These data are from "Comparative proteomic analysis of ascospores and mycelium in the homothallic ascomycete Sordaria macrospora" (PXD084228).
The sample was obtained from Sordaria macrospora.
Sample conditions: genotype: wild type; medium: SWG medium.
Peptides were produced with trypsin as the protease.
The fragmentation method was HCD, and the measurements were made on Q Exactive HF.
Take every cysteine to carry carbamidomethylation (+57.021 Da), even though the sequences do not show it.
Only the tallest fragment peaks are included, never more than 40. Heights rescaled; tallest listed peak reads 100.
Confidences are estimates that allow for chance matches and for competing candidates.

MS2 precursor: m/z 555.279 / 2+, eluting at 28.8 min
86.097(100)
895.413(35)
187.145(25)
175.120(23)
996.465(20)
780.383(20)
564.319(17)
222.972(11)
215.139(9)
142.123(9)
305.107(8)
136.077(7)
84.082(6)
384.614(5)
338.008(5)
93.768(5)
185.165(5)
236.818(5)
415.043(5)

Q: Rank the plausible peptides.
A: ITDSEIFER
Assignment confidence: high

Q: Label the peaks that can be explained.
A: imm(L/I) at 86.097, y7 at 895.413, a2 at 187.145, y1 at 175.120, y8 at 996.465, y6 at 780.383, y4 at 564.319, b2 at 215.139

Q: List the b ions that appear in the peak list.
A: b2.

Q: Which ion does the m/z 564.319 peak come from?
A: m/z 564.319: y4, the last 4 residues (IFER), charge 1+.

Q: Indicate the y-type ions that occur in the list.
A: y1, y4, y6, y7 and y8.